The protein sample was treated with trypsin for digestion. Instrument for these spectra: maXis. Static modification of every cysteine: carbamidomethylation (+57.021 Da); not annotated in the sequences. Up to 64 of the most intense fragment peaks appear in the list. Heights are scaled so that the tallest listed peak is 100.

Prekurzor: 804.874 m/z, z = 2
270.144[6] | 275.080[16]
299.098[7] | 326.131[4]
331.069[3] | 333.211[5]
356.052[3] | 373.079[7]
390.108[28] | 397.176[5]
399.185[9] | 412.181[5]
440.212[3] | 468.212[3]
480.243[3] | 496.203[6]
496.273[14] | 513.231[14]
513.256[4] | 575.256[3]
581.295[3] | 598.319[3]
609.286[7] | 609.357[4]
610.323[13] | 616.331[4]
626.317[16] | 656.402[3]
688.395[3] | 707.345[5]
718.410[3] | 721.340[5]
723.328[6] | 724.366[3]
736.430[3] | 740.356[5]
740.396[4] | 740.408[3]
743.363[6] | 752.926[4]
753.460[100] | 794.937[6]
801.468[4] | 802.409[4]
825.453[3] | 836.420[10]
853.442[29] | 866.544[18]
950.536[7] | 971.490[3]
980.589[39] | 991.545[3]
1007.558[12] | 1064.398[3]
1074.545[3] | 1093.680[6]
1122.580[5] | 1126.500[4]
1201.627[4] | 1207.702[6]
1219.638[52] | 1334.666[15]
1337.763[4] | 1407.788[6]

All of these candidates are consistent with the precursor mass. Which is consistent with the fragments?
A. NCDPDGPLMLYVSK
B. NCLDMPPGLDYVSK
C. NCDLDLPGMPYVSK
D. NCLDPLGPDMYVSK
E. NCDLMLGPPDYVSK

Choice A (NCDPDGPLMLYVSK). b and y ions matched: 12 for A, 4 for B, 9 for C, 4 for D and 7 for E.

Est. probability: 99%
Interpreted peaks:
275.080 → b2
333.211 → y3
373.079 → b3-NH3
390.108 → b3
480.243 → internal PDGPL
496.273 → y4
609.357 → y5
610.323 → y11^2+
740.396 → y6
950.536 → y8
1007.558 → y9
1122.580 → y10
1201.627 → y11-H2O
1219.638 → y11
1334.666 → y12
Likely also present: TPAENINLPPALLSR (2+), giving b3 270.144, b4 399.185, b5 513.231, b6 626.317, y6 656.402, b7 740.356, y7 753.460, b8 853.442, y8 866.544, y9 980.589, y13 1407.788